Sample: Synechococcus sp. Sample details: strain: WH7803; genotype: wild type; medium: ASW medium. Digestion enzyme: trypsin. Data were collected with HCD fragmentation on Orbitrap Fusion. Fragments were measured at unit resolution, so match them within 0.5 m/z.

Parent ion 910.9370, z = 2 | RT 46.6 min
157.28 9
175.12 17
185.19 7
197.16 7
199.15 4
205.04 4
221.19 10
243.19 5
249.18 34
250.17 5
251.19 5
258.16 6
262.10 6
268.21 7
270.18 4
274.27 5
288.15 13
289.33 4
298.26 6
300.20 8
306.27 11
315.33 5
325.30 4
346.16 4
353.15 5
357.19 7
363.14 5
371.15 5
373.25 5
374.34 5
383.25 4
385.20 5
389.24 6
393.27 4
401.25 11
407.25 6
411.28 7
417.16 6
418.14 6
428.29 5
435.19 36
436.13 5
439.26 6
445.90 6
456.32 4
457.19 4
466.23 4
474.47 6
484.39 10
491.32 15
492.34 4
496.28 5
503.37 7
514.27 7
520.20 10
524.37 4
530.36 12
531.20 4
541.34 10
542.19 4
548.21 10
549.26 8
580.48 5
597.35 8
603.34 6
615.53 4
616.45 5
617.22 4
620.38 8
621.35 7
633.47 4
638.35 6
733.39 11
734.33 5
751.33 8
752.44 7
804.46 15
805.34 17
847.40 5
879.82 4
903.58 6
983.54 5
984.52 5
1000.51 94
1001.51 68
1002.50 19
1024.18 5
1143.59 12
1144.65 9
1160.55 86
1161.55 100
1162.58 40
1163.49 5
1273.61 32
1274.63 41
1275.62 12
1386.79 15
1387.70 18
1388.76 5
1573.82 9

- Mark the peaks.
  {"157.28": "y1-H2O", "175.12": "y1", "221.19": "a2", "249.18": "b2", "288.15": "b3-H2O or y2-H2O", "306.27": "y2 or b3", "346.16": "y3-NH3", "363.14": "y3", "407.25": "a4", "417.16": "b4-H2O", "435.19": "b4", "436.13": "b4 M+1", "491.32": "y4", "492.34": "y4 M+1", "520.20": "a5", "530.36": "b5-H2O", "548.21": "b5", "603.34": "y5-NH3", "620.38": "y5", "733.39": "y6", "734.33": "y6 M+1", "804.46": "y7", "903.58": "y8", "983.54": "y9-NH3", "1000.51": "y9", "1001.51": "y9 M+1", "1143.59": "y10-NH3", "1144.65": "y10-NH3 M+1", "1160.55": "y10", "1273.61": "y11", "1386.79": "y12"}

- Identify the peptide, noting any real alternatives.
  M[Oxidation]TGELIC[Carbamidomethyl]PVAIEQGMR, probability 0.99

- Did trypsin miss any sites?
  Missed cleavages: none.